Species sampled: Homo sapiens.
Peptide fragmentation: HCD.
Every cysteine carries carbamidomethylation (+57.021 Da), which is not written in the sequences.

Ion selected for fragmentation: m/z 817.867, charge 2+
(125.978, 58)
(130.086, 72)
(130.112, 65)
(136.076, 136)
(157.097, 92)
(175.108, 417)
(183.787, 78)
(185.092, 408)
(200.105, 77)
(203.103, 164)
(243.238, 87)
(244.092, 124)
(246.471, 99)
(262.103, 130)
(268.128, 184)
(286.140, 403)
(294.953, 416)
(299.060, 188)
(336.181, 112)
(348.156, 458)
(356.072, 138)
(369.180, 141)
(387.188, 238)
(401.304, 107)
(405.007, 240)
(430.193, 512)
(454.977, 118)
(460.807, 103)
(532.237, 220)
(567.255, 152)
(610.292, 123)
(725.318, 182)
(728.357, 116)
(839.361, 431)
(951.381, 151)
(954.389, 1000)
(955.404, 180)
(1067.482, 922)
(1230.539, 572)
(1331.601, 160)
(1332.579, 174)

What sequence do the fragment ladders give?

The uncharged mass of the precursor at m/z 817.867 (2+) is 1633.719 Da.

Reading the y ions from the C-terminus, with water plus a proton (19.018) as the start:
y2 262.103: +243.085 = possibly D + Q, or E + N, or G + W (order not shown)
y4 430.193: +168.090 = possibly A + P (order not shown)
y5 567.255: +137.062 = H
y7 725.318: +158.063 = possibly A + S, or G + T (order not shown)
y8 839.361: +114.043 = N
y9 954.389: +115.028 = D
y10 1067.482: +113.093 = L/I
y11 1230.539: +163.057 = Y
y12 1331.601: +101.062 = T
Gap between the last y ion and the whole peptide (MH+): 303.13 = possibly M(+15.99) + R (order not shown)

Reading, N- to C-terminus: <gap 303.13>TYLDN<gap 158.063>H<gap 168.090><gap 243.085> (unresolved stretches are given as masses). L stands for leucine or isoleucine, which have the same mass.

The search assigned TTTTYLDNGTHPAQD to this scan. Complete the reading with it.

303.13: TTT, 303.143 by calculation
158.063: GT, 158.069 by calculation
168.090: PA, 168.090 by calculation
243.085: QD, 243.086 by calculation
Its calculated mass is 1633.722 Da, and the precursor gives 1633.719.

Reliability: secure, 99%
Marked peaks:
imm. Y: 136.076
a2: 175.108
b2-H2O: 185.092
int. AQ: 200.105
b2: 203.103
y2-H2O: 244.092
y2: 262.103
b3-H2O: 286.140
b4-H2O: 387.188
y4: 430.193
y5: 567.255
y7: 725.318
y8: 839.361
y9: 954.389
y10: 1067.482
y11: 1230.539
y12: 1331.601